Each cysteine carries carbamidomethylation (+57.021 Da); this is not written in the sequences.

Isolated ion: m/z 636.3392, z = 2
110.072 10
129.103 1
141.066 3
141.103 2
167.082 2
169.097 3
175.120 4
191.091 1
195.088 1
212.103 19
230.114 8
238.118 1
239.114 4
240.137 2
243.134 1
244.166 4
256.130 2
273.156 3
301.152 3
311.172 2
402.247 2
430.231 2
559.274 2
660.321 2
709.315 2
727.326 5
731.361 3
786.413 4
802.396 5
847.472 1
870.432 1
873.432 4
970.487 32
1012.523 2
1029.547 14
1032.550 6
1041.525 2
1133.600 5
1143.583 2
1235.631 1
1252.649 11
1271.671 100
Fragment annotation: 175.120 [y1] | 402.247 [y4] | 786.413 [y8] | 1029.547 [y10] | 243.134 [b2] | 870.432 [b8] | 1012.523 [y10-NH3] | 1271.671 [parent]
Best match: IESRPTGEGIGR - 0.90
Mass error: +0.7 ppm; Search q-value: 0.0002; Protein match: Prephenate dehydratase (pheA, A0ABY3Z366); Protein positions: 227-238; Species: Streptomyces rimosus; Residues the ladder does not order: I1-E2, S3-R4, P5-E8, G9-G11

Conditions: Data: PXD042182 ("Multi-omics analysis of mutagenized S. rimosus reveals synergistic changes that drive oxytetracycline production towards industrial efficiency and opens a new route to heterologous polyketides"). Sample origin: Streptomyces rimosus subsp. rimosus. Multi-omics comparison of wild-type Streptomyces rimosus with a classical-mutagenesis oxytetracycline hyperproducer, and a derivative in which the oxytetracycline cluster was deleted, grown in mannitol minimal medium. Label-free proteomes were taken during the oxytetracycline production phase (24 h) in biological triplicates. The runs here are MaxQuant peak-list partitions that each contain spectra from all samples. Experimental condition: material: cells. Proteins were subjected to digestion with trypsin. MS/MS acquired on Q Exactive HF. Where isotope peaks gave a fragment's charge, it was converted to its singly charged m/z.